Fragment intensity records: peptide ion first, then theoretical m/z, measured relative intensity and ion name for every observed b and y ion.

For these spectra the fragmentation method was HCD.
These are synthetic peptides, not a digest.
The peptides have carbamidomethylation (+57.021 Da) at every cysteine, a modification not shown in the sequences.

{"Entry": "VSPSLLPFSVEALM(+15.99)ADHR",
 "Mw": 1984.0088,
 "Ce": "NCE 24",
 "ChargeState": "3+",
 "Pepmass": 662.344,
 "peakList": [[175.12, 3, "y1"], [187.11, 27, "b2"], [312.18, 8, "y2"], [323.14, 1, "y5 2+"], [371.19, 3, "b4"], [379.68, 1, "y6 2+"], [415.20, 3, "y7 2+"], [427.20, 1, "y3"], [479.72, 1, "y8 2+"], [484.28, 5, "b5"], [498.24, 2, "y4"], [529.26, 1, "y9 2+"], [572.77, 2, "y10 2+"], [597.36, 5, "b6"], [645.28, 5, "y5"], [646.31, 3, "y11 2+"], [694.84, 100, "y12 2+"], [751.38, 58, "y13 2+"], [758.36, 4, "y6"], [807.92, 31, "y14 2+"], [829.40, 3, "y7"], [841.48, 1, "b8"], [851.44, 33, "y15 2+"], [899.96, 82, "y16 2+"], [943.48, 5, "y17 2+"], [958.44, 3, "y8"], [1057.51, 1, "y9"], [1144.54, 1, "y10"], [1388.66, 4, "y12"]]}

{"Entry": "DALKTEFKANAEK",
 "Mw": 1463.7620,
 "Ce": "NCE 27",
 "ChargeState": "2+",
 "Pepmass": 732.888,
 "peakList": [[147.11, 14, "y1"], [187.07, 17, "b2"], [276.16, 11, "y2"], [300.16, 17, "b3"], [347.19, 6, "y3"], [428.25, 7, "b4"], [461.24, 9, "y4"], [467.26, 5, "b8 2+"], [529.30, 13, "b5"], [532.27, 16, "y5"], [583.31, 57, "y10 2+"], [639.86, 28, "y11 2+"], [658.34, 11, "b6"], [659.84, 16, "b12 2+"], [675.37, 48, "y12 2+"], [805.41, 7, "b7"], [807.44, 24, "y7"], [936.48, 21, "y8"], [1037.53, 100, "y9"], [1165.62, 20, "y10"], [1318.66, 11, "b12"]]}

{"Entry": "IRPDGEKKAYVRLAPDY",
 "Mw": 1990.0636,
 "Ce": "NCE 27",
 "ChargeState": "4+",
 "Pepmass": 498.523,
 "peakList": [[182.08, 35, "y1"], [270.19, 1, "b2"], [297.11, 2, "y2"], [394.16, 2, "y3"], [398.72, 1, "b7 2+"], [462.77, 6, "b8 2+"], [471.94, 1, "b12 3+"], [482.27, 3, "b4"], [498.29, 27, "b9 2+"], [509.63, 1, "b13 3+"], [533.31, 34, "b14 3+"], [565.66, 1, "b15 3+"], [579.82, 1, "b10 2+"], [604.00, 100, "b16 3+"], [629.35, 1, "b11 2+"], [668.34, 5, "b6"], [796.43, 3, "b7"], [799.46, 2, "b14 2+"]]}

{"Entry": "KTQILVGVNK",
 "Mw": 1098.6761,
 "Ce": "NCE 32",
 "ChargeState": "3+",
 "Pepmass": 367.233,
 "peakList": [[147.11, 32, "y1"], [230.15, 10, "b2"], [261.16, 80, "y2"], [358.21, 33, "b3"], [360.22, 15, "y3"], [417.25, 100, "y4"], [471.29, 74, "b4"], [516.31, 54, "y5"], [584.38, 21, "b5"], [629.40, 3, "y6"]]}

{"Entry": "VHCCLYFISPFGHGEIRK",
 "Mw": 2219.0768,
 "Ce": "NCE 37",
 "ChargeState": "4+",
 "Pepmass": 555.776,
 "peakList": [[147.11, 55, "y1"], [237.13, 32, "b2"], [347.53, 13, "y9 3+"], [370.21, 19, "y6 2+"], [397.17, 26, "b3"], [398.72, 27, "y7 2+"], [416.30, 26, "y3"], [472.26, 50, "y8 2+"], [520.79, 100, "y9 2+"], [557.20, 46, "b4"], [564.30, 98, "y10 2+"], [602.36, 59, "y5"], [620.84, 26, "y11 2+"], [670.28, 71, "b5"], [694.38, 26, "y12 2+"], [739.42, 42, "y6"], [796.44, 66, "y7"], [833.34, 30, "b6"], [912.47, 14, "y15 2+"], [943.51, 41, "y8"], [980.41, 16, "b7"], [1040.56, 43, "y9"], [1127.60, 19, "y10"]]}

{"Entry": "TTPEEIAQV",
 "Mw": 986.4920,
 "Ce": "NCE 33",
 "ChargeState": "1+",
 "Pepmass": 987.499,
 "peakList": [[203.10, 36, "b2"], [246.14, 74, "y2"], [300.16, 42, "b3"], [317.18, 35, "y3"], [429.20, 43, "b4"], [558.24, 91, "b5"], [671.32, 57, "b6"], [742.36, 29, "b7"], [785.40, 100, "y7"]]}

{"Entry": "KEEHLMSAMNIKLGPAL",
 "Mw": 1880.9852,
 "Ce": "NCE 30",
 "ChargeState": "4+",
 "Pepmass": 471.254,
 "peakList": [[132.10, 100, "y1"], [203.14, 8, "y2"], [258.14, 2, "b2"], [262.63, 2, "b4 2+"], [300.19, 6, "y3"], [319.17, 11, "b5 2+"], [357.21, 4, "y4"], [384.69, 13, "b6 2+"], [387.19, 2, "b3"], [428.21, 13, "b7 2+"], [463.72, 31, "b8 2+"], [470.30, 4, "y5"], [524.25, 17, "b4"], [528.27, 43, "b14 3+"], [529.24, 16, "b9 2+"], [560.63, 5, "b15 3+"], [584.30, 6, "b16 3+"], [586.27, 39, "b10 2+"], [598.39, 14, "y6"], [637.33, 13, "b5"], [642.81, 19, "b11 2+"], [706.85, 2, "b12 2+"], [711.48, 2, "y7"], [768.37, 6, "b6"], [791.91, 8, "b14 2+"], [855.40, 3, "b7"], [926.44, 9, "b8"], [1057.48, 4, "b9"], [1171.52, 5, "b10"], [1284.61, 2, "b11"]]}

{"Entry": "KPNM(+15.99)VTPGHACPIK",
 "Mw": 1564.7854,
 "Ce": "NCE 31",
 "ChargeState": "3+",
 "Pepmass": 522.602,
 "peakList": [[147.11, 86, "y1"], [226.15, 13, "b2"], [244.12, 12, "b4 2+"], [260.20, 5, "y2"], [293.65, 5, "b5 2+"], [340.20, 5, "b3"], [344.18, 50, "b6 2+"], [357.25, 32, "y3"], [363.19, 62, "y6 2+"], [391.70, 6, "y7 2+"], [440.23, 90, "y8 2+"], [487.23, 16, "b4"], [489.74, 34, "b9 2+"], [490.75, 18, "y9 2+"], [525.26, 20, "b10 2+"], [586.30, 38, "b5"], [588.32, 64, "y5"], [605.28, 100, "b11 2+"], [613.80, 10, "y11 2+"], [653.81, 16, "b12 2+"], [670.83, 13, "y12 2+"], [687.35, 76, "b6"], [710.35, 44, "b13 2+"], [719.35, 65, "y13 2+"], [725.38, 24, "y6"], [782.40, 31, "y7"], [841.42, 25, "b8"], [879.45, 100, "y8"], [980.50, 16, "y9"]]}

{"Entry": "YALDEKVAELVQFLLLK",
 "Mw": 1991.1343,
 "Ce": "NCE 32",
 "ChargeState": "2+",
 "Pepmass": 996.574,
 "peakList": [[147.11, 45, "y1"], [235.11, 100, "b2"], [260.20, 66, "y2"], [348.19, 20, "b3"], [373.28, 46, "y3"], [463.22, 37, "b4"], [486.36, 31, "y4"], [566.80, 29, "b10 2+"], [592.26, 32, "b5"], [616.33, 21, "b11 2+"], [633.43, 30, "y5"], [680.36, 52, "b12 2+"], [700.95, 15, "y12 2+"], [720.36, 27, "b6"], [753.90, 21, "b13 2+"], [761.49, 26, "y6"], [765.47, 7, "y13 2+"], [819.42, 52, "b7"], [822.98, 11, "y14 2+"], [860.56, 24, "y7"], [879.52, 12, "y15 2+"], [890.46, 20, "b8"], [915.04, 9, "y16 2+"], [973.64, 22, "y8"], [1019.50, 24, "b9"], [1102.69, 32, "y9"], [1132.59, 36, "b10"], [1173.72, 96, "y10"], [1231.66, 32, "b11"], [1272.79, 57, "y11"], [1359.72, 18, "b12"], [1400.89, 21, "y12"], [1529.93, 8, "y13"], [1644.96, 9, "y14"]]}

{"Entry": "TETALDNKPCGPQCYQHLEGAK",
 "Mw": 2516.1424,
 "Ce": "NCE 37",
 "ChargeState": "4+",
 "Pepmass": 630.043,
 "peakList": [[147.11, 34, "y1"], [218.15, 6, "y2"], [231.10, 100, "b2"], [275.17, 33, "y3"], [327.68, 4, "y6 2+"], [332.15, 21, "b3"], [404.21, 29, "y4"], [437.22, 5, "b8 2+"], [517.30, 29, "y5"], [548.91, 7, "y14 3+"], [553.26, 5, "y9 2+"], [654.36, 34, "y6"], [665.81, 11, "y11 2+"], [667.97, 4, "y17 3+"], [694.32, 14, "y12 2+"], [729.34, 5, "y19 3+"], [774.34, 12, "y13 2+"], [782.42, 16, "y7"], [822.87, 61, "y14 2+"], [886.91, 6, "y15 2+"], [943.94, 6, "y16 2+"], [945.48, 21, "y8"], [1001.45, 9, "y17 2+"], [1057.99, 6, "y18 2+"], [1105.51, 20, "y9"], [1330.62, 7, "y11"], [1547.67, 5, "y13"], [1644.73, 12, "y14"]]}

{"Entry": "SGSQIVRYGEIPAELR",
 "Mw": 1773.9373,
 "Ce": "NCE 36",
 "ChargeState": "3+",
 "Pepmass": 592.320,
 "peakList": [[145.06, 15, "b2"], [175.12, 14, "y1"], [232.09, 4, "b3"], [288.20, 35, "y2"], [293.17, 29, "y5 2+"], [360.15, 5, "b4"], [364.71, 1, "b7 2+"], [417.25, 6, "y3"], [473.24, 2, "b5"], [488.28, 20, "y4"], [585.34, 100, "y5"], [602.33, 10, "y10 2+"], [651.86, 32, "y11 2+"], [698.42, 9, "y6"], [708.40, 36, "y12 2+"], [728.40, 4, "b7"], [772.43, 18, "y13 2+"], [815.95, 13, "y14 2+"], [827.46, 3, "y7"], [844.46, 7, "y15 2+"], [884.48, 6, "y8"], [948.49, 3, "b9"], [1047.55, 7, "y9"], [1077.53, 38, "b10"], [1190.62, 2, "b11"]]}

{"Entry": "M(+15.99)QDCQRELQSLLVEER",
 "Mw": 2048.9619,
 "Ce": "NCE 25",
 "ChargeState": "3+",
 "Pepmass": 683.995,
 "peakList": [[175.12, 5, "y1"], [276.10, 24, "b2"], [304.16, 18, "y2"], [323.18, 2, "y5 2+"], [391.13, 7, "b3"], [418.16, 3, "b6 2+"], [433.20, 20, "y3"], [482.68, 29, "b7 2+"], [487.27, 7, "y8 2+"], [532.27, 66, "y4"], [539.23, 36, "b8 2+"], [551.16, 2, "b4"], [603.26, 63, "b9 2+"], [645.36, 100, "y5"], [646.77, 47, "b10 2+"], [679.22, 2, "b5"], [686.38, 9, "y11 2+"], [703.31, 29, "b11 2+"], [750.41, 9, "y12 2+"], [758.44, 28, "y6"], [759.86, 22, "b12 2+"], [809.39, 6, "b13 2+"], [830.43, 27, "y13 2+"], [845.47, 76, "y7"], [887.94, 93, "y14 2+"], [951.97, 15, "y15 2+"], [964.36, 5, "b7"], [973.53, 36, "y8"], [1077.45, 16, "b8"], [1086.62, 5, "y9"], [1405.62, 2, "b11"]]}

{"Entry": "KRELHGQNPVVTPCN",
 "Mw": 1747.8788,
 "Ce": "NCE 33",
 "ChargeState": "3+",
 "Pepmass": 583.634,
 "peakList": [[133.06, 96, "y1"], [285.20, 1, "b2"], [293.09, 39, "y2"], [390.14, 100, "y3"], [425.24, 3, "b7 2+"], [482.26, 55, "b8 2+"], [491.19, 15, "y4"], [527.33, 3, "b4"], [530.79, 40, "b9 2+"], [580.32, 95, "b10 2+"], [629.85, 82, "b11 2+"], [664.39, 8, "b5"], [680.38, 89, "b12 2+"], [728.90, 4, "b13 2+"], [808.92, 11, "b14 2+"], [963.51, 11, "b8"], [1159.63, 2, "b10"], [1258.70, 3, "b11"], [1359.75, 2, "b12"]]}

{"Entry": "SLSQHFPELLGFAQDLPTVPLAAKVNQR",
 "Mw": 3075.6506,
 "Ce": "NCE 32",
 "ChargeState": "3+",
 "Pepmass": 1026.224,
 "peakList": [[175.12, 9, "y1"], [201.12, 8, "b2"], [303.18, 2, "y2"], [393.73, 3, "y7 2+"], [417.22, 6, "y3"], [450.27, 2, "y8 2+"], [498.80, 38, "y9 2+"], [516.29, 7, "y4"], [548.34, 5, "y10 2+"], [553.27, 12, "b5"], [576.81, 3, "b10 2+"], [605.32, 6, "b11 2+"], [644.38, 7, "y5"], [647.39, 22, "y12 2+"], [678.85, 4, "b12 2+"], [700.34, 30, "b6"], [703.93, 5, "y13 2+"], [714.37, 4, "b13 2+"], [715.42, 9, "y6"], [778.40, 2, "b14 2+"], [786.46, 9, "y7"], [835.91, 10, "b15 2+"], [892.45, 3, "b16 2+"], [899.54, 6, "y8"], [926.44, 7, "b8"], [963.03, 2, "y18 2+"], [996.59, 100, "y9"], [1039.52, 13, "b9"], [1095.66, 6, "y10"], [1152.60, 18, "b10"], [1189.17, 8, "y22 2+"], [1196.71, 7, "y11"], [1209.63, 12, "b11"], [1262.70, 3, "y23 2+"], [1293.76, 67, "y12"], [1356.69, 9, "b12"], [1406.85, 5, "y13"], [1427.73, 6, "b13"], [1521.87, 5, "y14"], [1670.82, 7, "b15"], [1783.90, 7, "b16"]]}